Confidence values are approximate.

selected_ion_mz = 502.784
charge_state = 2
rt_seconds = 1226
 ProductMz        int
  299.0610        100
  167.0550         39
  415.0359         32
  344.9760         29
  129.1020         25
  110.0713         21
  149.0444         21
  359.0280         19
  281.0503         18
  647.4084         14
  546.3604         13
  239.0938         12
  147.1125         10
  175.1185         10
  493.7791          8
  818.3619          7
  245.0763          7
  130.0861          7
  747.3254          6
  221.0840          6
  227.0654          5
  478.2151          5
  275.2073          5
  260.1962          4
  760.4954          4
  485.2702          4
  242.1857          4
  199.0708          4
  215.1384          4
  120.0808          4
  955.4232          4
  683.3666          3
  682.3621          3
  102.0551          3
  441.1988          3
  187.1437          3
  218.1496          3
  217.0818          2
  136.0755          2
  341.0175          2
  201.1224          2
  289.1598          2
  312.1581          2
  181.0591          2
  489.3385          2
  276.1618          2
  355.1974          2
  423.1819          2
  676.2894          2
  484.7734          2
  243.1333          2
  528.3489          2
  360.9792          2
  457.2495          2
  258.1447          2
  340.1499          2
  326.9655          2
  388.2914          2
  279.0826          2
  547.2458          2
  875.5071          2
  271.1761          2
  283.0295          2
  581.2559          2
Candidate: EDLTGTLKK (prob. 99%)
Molecular formula: C43H77N11O16 | Theoretical neutral mass: 1003.5550 Da | Bond coverage: 7 of 8 | Termini: one end was not made by the enzyme | Residues whose order the peaks leave open: E1-D2
Assignments:
- a1+, 102.0551
- y1-H2O+, 129.1020
- y1-NH3+, 130.0861
- y1+, 147.1125
- a2+, 217.0818
- b2-H2O+, 227.0654
- b2+, 245.0763
- y2+, 275.2073
- b3-H2O+, 340.1499
- y3+, 388.2914
- b4-H2O+, 441.1988
- y4+, 489.3385
- parent-H2O++, 493.7791
- y5-H2O+, 528.3489
- y5+, 546.3604
- y6+, 647.4084
- y7+, 760.4954

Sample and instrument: Digestion enzyme: trypsin. Measurements were performed with Q Exactive HF as the instrument.